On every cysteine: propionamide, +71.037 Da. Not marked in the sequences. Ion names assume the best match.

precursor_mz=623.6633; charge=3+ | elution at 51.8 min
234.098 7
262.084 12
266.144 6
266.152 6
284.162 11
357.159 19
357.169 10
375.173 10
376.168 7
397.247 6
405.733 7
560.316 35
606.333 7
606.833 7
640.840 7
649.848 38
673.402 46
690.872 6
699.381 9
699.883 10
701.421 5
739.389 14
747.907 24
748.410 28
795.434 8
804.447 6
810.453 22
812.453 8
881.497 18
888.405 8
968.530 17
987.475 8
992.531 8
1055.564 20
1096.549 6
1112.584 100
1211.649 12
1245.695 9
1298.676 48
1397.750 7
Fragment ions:
- y5+, 560.32
- y6+, 673.40
- y7+, 810.45
- y7++, 405.73
- y8+, 881.50
- y9+, 968.53
- y10+, 1055.56
- y11+, 1112.58
- y12+, 1211.65
- y12++, 606.33
- y13+, 1298.68
- y13++, 649.85
- y14+, 1397.75
- y14++, 699.38
- y15++, 747.91
- y16++, 804.45
- b2+, 262.08
- b3+, 375.17
- y13-H2O++, 640.84
- y14-NH3++, 690.87
- y16-H2O++, 795.43
- b3-H2O+, 357.16
- b7-H2O+, 739.39
- internal PVS-H2O, 266.15
- internal PVS, 284.16
- internal SLPV, 397.25
- y12++ iso1, 606.83
- y14++ iso1, 699.88
- y15++ iso1, 748.41
Possible identities:
1. CSLPVSVGSSAHLSQGLR [0.99]
Modified residues: only the fixed ones
Molecular formula: C78H133N25O26S
Theoretical neutral mass: 1867.9574 Da
Backbone bonds with an ion: 12 of 17
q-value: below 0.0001
From protein: Actin-binding LIM protein 2 (ABLIM2, Q6H8Q1)
Protein positions: 134-151
Residues whose order the peaks leave open: C1-S2, S14-R18

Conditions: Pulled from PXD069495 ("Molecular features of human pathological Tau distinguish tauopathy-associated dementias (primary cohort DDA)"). Source species: Homo sapiens. Conditions of this sample: material: cerebral cortex; clinical group: Alzheimer disease; extract: sarkosyl-insoluble fraction. The proteins underwent trypsin digestion. MS/MS acquired on timsTOF Pro.